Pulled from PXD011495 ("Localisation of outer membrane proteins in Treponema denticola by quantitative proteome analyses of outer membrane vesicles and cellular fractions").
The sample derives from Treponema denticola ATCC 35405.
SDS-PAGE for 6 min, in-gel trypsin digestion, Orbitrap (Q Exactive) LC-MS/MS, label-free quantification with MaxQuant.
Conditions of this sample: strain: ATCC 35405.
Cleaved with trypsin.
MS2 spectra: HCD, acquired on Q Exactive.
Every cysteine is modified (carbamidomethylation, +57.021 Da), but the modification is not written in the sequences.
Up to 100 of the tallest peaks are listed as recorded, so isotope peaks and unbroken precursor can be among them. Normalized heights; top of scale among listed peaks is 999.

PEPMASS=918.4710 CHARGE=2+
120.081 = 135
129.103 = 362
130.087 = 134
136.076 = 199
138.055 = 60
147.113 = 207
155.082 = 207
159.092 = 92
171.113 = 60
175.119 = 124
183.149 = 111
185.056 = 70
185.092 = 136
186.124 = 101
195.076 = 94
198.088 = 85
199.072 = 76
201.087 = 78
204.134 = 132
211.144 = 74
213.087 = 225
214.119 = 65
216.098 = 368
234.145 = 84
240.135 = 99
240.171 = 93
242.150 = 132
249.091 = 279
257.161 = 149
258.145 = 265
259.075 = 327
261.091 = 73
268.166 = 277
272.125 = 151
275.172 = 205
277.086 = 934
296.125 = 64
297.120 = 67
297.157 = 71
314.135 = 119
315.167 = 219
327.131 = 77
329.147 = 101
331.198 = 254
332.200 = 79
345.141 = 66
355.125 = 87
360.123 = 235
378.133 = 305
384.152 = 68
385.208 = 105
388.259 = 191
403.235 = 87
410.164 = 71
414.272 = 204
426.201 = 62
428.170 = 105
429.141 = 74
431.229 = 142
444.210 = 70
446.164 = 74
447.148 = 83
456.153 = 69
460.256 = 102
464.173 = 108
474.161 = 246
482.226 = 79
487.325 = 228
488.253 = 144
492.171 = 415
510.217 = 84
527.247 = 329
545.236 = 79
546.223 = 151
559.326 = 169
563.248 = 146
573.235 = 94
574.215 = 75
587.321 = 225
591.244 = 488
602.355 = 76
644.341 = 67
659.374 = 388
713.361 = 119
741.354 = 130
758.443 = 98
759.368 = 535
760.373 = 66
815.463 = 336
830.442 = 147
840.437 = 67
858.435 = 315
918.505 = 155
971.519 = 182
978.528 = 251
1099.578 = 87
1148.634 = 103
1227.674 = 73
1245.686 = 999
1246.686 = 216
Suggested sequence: M(+15.99)ETNVPGIYGVGDVIQK
Assignment confidence: 0.90
Calculated monoisotopic mass: 1834.9135 Da; Precursor mass error: +7.6 ppm; Explained intensity: 64%; Organism: Treponema denticola; Neutral mass: 1834.927 Da
Ion assignments:
129.103: y1-H2O
130.087: y1-NH3
136.076: immonium Y
147.113: y1
155.082: internal-PG
171.113: internal-GI
186.124: internal-NV-CO
198.088: internal-TN-H2O
213.087: b2-CH4SO
214.119: internal-NV
216.098: internal-TN
242.150: internal-IQ
249.091: a2
257.161: y2-H2O
258.145: y2-NH3
259.075: b2-H2O
268.166: internal-PGI
272.125: internal-VGD
275.172: y2
277.086: b2
297.157: internal-TNV-H2O
314.135: b3-CH4SO
315.167: internal-TNV
327.131: internal-ETN-H2O
329.147: internal-GVGD
345.141: internal-ETN
360.123: b3-H2O
378.133: b3
385.208: internal-GDVI
388.259: y3
431.229: internal-PGIY
444.210: internal-ETNV
474.161: b4-H2O
487.325: y4
488.253: internal-PGIYG
527.247: b5-CH4SO
563.248: a5
573.235: b5-H2O
574.215: b5-NH3
587.321: internal-PGIYGV
591.244: b5
602.355: y5
659.374: y6
758.443: y7
815.463: y8
978.528: y9
1148.634: y11
1227.674: y12-H2O
1245.686: y12
1246.686: y12 M+1